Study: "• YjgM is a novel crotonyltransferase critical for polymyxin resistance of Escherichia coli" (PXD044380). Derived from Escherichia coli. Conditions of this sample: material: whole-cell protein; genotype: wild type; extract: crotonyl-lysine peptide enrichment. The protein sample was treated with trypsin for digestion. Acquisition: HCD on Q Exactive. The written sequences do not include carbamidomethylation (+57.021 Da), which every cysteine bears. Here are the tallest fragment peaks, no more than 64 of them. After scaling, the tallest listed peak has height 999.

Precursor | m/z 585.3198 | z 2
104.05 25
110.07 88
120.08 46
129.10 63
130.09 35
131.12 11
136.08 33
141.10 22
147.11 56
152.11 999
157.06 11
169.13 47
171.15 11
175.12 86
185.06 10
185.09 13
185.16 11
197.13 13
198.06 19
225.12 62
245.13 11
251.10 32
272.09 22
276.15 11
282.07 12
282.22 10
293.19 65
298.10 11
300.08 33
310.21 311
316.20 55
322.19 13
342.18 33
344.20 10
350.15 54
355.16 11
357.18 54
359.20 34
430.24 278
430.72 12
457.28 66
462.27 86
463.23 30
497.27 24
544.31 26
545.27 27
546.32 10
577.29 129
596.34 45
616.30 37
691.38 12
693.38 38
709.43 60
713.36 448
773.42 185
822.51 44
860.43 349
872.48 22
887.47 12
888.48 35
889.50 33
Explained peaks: Imm-F at 120.08; y1 at 175.12; internal-PS at 185.09; y2-NH3 at 245.13; a2 at 282.22; b2-NH3 at 293.19; b2 at 310.21; internal-K[Crotonyl]F-CO at 316.20; y3-NH3 at 342.18; internal-K[Crotonyl]F at 344.20; internal-PADA at 355.16; y7++ at 357.18; y3 at 359.20; y4 at 430.24; y8++ at 430.72; b3 at 457.28; y5 at 545.27; y6 at 616.30; y7 at 713.36; y8 at 860.43
Candidate peptides:
  LK[Crotonyl]FPADAPSR (99%)
Modified residues: crotonylation on K2
Elemental formula: C54H84N14O15
Calculated monoisotopic mass: 1168.6241 Da
Explained intensity: 44%
Bonds covered: 7 of 9
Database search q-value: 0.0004
From protein: Ribosomal RNA large subunit methyltransferase M (rlmM, P0ADR7)
Residues: 178-187